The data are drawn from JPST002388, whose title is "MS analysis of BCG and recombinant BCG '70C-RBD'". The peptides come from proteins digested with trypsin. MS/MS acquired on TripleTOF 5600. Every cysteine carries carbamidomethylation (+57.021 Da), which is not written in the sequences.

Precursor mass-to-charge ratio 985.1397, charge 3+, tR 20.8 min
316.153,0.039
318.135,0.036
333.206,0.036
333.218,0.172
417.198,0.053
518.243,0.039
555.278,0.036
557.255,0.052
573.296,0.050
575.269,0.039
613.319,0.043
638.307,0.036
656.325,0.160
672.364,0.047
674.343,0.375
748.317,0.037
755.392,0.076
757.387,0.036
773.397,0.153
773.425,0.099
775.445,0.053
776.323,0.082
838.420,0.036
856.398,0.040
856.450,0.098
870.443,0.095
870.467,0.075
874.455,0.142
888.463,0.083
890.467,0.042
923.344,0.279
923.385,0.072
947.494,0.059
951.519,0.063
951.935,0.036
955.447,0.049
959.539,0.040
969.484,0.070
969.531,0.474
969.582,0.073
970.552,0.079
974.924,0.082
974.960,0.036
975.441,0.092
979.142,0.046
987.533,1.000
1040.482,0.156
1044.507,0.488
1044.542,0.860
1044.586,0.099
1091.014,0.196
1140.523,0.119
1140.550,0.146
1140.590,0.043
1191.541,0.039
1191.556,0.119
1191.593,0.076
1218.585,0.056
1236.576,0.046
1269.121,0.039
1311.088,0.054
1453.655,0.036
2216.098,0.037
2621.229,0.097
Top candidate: TTDVTGVVTLPEGTEM(diox)VM(ox)PGDNTNISVK, 90%
PTMs: dioxidation on M16 and oxidation on M18; Formula: C122H205N31O49S2; Monoisotopic mass: 2952.3944 Da; Mass error: +1.0 ppm; Explained intensity: 66%; Bond coverage: 15 of 27; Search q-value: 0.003
Matched peaks: 316.153 (TDV internal), 318.135 (b3), 333.218 (y3), 417.198 (b4), 518.243 (b5), 557.255 (b6-H2O), 575.269 (b6), 656.325 (b7-H2O), 674.343 (b7), 755.392 (b8-H2O), 773.397 (b8), 775.445 (y7), 856.450 (b9-H2O), 874.455 (b9), 890.467 (y8), 947.494 (y9), 959.539 (a10), 969.531 (b10-H2O), 974.924 (y18-H2O++), 975.441 (y18-NH3++), 979.142 (precursor-H2O+++), 987.533 (b10), 1040.482 (y19++), 1044.542 (y10), 1091.014 (y20++), 1140.550 (y21++), 1191.556 (y11), 1218.585 (y23++), 1269.121 (y24++), 1453.655 (y13), 2216.098 (y21-CH4SO), 2621.229 (b25)